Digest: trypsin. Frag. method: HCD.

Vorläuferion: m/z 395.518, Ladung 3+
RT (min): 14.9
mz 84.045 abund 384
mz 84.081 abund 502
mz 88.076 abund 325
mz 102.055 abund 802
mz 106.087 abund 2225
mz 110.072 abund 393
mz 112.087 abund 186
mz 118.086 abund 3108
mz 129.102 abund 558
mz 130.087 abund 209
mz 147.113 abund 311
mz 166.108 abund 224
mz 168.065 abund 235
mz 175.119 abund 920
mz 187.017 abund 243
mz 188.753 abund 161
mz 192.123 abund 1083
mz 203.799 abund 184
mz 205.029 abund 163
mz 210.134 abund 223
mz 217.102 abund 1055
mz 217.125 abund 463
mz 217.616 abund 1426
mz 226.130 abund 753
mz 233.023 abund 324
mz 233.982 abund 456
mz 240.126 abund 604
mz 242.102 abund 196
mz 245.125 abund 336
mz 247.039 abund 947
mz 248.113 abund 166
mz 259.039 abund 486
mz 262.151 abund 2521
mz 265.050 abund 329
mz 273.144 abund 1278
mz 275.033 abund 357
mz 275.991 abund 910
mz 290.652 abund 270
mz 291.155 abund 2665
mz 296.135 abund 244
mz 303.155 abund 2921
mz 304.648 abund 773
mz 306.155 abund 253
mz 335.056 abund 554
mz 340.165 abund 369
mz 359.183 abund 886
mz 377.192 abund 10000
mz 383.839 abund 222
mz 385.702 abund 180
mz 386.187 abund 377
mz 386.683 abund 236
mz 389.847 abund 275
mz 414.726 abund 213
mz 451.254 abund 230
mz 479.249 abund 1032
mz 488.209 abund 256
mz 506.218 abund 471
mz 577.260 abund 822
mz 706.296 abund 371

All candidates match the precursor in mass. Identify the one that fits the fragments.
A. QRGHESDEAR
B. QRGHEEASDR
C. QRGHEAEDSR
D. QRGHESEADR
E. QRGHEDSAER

Result: C, QRGHEAEDSR. Count the b and y ions that match: 6 for A, 6 for B, 9 for C, 6 for D and 6 for E.

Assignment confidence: almost certain
Peak assignments:
84.045: E-H2O immonium
102.055: E immonium
110.072: H immonium
112.087: R-NH3 immonium
175.119: y1+
240.126: b4++
245.125: y2-NH3+
262.151: y2+
296.135: b5-NH3++
304.648: b5++
340.165: b6++
389.847: p-NH3+++
451.254: a4+
479.249: b4+
488.209: y4-H2O+
506.218: y4+
577.260: y5+
706.296: y6+